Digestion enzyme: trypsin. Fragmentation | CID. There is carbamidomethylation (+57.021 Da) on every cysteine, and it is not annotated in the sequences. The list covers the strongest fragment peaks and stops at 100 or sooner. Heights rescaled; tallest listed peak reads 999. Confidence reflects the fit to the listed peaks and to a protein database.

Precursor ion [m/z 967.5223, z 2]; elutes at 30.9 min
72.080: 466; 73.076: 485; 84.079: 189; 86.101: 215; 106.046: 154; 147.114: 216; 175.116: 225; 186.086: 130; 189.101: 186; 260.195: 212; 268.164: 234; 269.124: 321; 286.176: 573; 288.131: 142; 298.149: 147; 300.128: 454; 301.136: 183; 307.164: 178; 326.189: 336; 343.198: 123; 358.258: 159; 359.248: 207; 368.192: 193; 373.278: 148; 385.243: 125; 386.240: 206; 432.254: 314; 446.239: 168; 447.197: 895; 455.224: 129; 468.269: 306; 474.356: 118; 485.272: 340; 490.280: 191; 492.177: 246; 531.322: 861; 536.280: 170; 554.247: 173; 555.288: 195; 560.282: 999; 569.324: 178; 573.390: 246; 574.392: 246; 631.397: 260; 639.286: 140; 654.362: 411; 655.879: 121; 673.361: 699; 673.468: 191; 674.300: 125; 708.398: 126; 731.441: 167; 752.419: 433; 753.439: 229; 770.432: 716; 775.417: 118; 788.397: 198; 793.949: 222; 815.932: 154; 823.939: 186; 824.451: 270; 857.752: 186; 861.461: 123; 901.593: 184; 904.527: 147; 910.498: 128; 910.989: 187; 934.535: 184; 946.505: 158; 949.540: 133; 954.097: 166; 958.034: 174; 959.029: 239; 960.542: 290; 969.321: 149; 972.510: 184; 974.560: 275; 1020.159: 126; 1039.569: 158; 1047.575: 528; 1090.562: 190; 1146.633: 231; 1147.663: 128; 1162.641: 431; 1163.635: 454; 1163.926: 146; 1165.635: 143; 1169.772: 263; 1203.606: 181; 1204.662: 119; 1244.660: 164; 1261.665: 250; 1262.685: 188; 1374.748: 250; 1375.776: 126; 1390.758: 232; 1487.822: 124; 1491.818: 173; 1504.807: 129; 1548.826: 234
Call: (carb)-AGQFLLDVSQTTVVSGIR (confidence 90%)
Elemental formula: C84H140N24O28
Precursor error: +1.6 ppm
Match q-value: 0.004
Measured neutral mass: 1933.030 Da
Order not shown by the fragments: G2-Q3, Q10-T11, T12-V13, S15-I17
Peak labels:
V immonium 72.080
y1 175.116
internal-VVS-H2O 268.164
internal-VVS 286.176
b3 300.128
internal-VVSG 343.198
y4 432.254
internal-GQFL 446.239
b4 447.197
y5 531.322
b5 560.282
b6 673.361
y7 731.441
b7 788.397
y17++ 910.498
y9 960.542
y10 1047.575
y11 1146.633
b11 1203.606
y12-NH3 1244.660
y12 1261.665
y13 1374.748
y14 1487.822